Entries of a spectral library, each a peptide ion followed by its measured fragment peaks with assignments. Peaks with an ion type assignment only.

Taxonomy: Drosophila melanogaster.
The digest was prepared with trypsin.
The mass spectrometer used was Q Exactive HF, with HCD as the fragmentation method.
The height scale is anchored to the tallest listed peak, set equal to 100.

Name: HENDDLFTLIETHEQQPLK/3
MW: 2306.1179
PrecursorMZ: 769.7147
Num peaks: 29
239.114 30 a2
249.098 16 b2-18
267.110 49 b2
357.250 53 y3
440.238 14 y7(2+)
477.704 15 b8-18(2+)
486.706 15 b8(2+)
490.764 17 y8(2+)
523.225 16 internal HEQQ
611.207 40 b5
613.368 19 y5
724.289 66 b6
742.405 46 y6
871.362 66 b7
879.471 50 y7
911.930 26 b15(2+)
954.388 73 b8-18
966.949 14 b16-18(2+)
972.413 63 b8
975.943 35 b16(2+)
980.517 71 y8
1067.480 42 b9-18
1085.483 63 b9
1091.542 15 y9-18
1109.562 100 y9
1198.576 18 b10
1222.637 61 y10
1335.726 21 y11
1436.779 23 y12
How sure: 99%

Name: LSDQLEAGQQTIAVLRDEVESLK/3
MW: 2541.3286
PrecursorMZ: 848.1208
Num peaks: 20
186.089 14 internal GQ
201.087 15 internal EA
201.124 17 b2
244.094 31 internal DQ
260.197 14 y2
316.151 14 b3
331.124 20 internal SDQ
347.229 19 y3
444.207 30 b4
557.304 14 b5
704.372 14 y6
893.496 89 y16(2+)
929.012 100 y17(2+)
984.499 15 b18(2+)
985.024 20 y18-17(2+)
993.536 96 y18(2+)
1050.076 59 y19(2+)
1105.582 14 y20-17(2+)
1171.601 16 y21(2+)
1258.693 18 y11
How sure: 99%